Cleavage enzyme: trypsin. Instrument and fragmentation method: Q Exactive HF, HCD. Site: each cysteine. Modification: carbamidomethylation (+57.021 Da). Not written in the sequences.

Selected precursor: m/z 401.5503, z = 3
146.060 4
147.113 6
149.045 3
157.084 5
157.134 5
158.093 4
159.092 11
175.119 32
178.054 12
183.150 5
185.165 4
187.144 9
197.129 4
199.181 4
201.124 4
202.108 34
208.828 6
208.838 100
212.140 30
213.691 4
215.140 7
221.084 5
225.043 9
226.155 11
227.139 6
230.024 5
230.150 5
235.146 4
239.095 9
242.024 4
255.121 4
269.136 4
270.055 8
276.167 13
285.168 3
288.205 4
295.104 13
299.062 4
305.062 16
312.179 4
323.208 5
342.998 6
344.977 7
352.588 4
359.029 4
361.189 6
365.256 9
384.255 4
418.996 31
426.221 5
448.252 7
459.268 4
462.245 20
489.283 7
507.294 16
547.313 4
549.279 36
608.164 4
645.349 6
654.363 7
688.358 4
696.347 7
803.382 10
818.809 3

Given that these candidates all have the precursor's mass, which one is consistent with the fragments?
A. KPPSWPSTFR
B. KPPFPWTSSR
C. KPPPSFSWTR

Choice C (KPPPSFSWTR). Looking at matched b and y ions, we get 3 for A, 3 for B and 9 for C.

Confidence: 99%
Peaks accounted for: y4 = 549.279, y1 = 175.119, y3 = 462.245, b5 = 507.294, y2 = 276.167, imm W = 159.092, b2 = 226.155, b6 = 654.363, y5 = 696.347, b5-H2O = 489.283, b3 = 323.208, y1-NH3 = 158.093